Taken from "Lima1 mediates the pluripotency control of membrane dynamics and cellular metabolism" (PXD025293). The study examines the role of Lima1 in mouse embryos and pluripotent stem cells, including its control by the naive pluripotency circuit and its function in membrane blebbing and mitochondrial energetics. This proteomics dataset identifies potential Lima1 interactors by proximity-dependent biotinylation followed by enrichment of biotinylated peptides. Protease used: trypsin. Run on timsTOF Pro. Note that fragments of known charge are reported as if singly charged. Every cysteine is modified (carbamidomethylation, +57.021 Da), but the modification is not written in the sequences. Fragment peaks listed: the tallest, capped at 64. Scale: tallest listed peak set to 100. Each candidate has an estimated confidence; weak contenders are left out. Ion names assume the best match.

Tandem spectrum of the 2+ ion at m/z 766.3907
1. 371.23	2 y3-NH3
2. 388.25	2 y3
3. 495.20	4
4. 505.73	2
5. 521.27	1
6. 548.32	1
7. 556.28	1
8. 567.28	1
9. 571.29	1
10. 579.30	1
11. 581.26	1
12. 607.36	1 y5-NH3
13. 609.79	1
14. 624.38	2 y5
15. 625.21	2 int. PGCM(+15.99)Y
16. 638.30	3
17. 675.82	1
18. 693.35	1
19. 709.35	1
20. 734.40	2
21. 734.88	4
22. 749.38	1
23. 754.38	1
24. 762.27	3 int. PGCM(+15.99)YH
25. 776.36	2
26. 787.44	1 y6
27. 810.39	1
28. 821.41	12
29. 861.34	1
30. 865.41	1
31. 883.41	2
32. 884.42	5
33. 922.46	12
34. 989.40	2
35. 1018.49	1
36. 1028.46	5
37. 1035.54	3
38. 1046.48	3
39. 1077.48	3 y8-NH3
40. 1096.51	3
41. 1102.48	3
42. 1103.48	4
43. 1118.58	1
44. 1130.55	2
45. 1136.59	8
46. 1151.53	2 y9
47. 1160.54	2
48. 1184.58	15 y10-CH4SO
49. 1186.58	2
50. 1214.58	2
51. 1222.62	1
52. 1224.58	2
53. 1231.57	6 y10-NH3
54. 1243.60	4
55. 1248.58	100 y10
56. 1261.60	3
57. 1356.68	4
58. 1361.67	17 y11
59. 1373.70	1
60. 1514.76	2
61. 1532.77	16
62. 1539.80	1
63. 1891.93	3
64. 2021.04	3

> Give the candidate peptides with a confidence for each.
GLLPGCM(+15.99)YHVQLK
Chance of being right: 99%
Not ruled out: none

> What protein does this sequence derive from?
BOS complex subunit NOMO1 (Nomo1, Q6GQT9), residues 999 to 1011.